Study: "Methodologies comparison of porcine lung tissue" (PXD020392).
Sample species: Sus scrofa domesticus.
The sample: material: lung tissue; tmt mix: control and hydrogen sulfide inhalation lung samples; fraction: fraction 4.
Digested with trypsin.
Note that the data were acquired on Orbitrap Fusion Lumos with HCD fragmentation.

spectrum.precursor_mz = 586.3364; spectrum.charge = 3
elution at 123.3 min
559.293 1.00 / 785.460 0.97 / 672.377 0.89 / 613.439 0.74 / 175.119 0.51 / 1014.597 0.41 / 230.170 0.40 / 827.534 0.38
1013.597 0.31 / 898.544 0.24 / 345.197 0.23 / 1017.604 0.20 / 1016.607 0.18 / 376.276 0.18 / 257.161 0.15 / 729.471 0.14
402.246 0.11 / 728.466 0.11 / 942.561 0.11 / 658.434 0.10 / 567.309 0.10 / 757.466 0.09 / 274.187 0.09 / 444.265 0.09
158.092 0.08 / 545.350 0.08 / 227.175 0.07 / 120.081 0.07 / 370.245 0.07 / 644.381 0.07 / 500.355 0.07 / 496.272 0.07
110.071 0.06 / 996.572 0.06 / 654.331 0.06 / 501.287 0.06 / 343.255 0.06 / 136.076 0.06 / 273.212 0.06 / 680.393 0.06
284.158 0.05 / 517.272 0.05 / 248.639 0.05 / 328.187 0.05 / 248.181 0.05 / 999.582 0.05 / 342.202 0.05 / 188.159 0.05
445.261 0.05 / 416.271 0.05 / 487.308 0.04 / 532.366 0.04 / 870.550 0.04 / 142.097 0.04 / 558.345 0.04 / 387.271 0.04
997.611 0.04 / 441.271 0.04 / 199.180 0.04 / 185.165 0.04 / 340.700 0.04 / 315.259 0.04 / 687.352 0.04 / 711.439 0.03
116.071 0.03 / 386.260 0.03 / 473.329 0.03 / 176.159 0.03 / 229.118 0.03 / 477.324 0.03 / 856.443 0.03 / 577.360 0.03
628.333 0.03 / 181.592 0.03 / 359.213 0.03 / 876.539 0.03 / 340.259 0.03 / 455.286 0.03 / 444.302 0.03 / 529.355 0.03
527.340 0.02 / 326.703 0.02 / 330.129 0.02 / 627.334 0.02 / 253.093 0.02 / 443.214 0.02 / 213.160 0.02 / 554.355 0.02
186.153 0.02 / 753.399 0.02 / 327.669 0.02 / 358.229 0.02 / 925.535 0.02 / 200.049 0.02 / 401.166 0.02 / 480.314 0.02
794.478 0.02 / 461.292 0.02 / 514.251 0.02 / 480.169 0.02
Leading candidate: (+229.16)-ITTLAFQVHDGLGR
Posterior probability: 90%
Formula: C76[13C]4H130N21[15N]O22 | Calculated monoisotopic mass: 1755.9835 Da | Intensity explained: 18% | Cleavages seen: 11 of 13 | Residues whose order the peaks leave open: G11-G13
Annotation: 110.07 -> immonium H, 120.08 -> immonium F, 158.09 -> y1-NH3+, 175.12 -> y1+, 230.17 -> whole tag, 315.26 -> a1+, 327.67 -> y6++, 343.26 -> b1+, 402.25 -> y4+, 444.30 -> b2+, 517.27 -> y5+, 527.34 -> b3-H2O+, 545.35 -> b3+, 654.33 -> y6+, 658.43 -> b4+, 729.47 -> b5+, 753.40 -> y7+, 876.54 -> b6+
Another precursor seems to contribute: (+229.16)-DVDILIVR [z=2] - 274.19 -> y2+, 387.27 -> y3+, 444.27 -> b2+, 500.36 -> y4+, 559.29 -> b3+, 613.44 -> y5+, 672.38 -> b4+, 728.47 -> y6+, 785.46 -> b5+, 827.53 -> y7+, 898.54 -> b6+, 997.61 -> b7+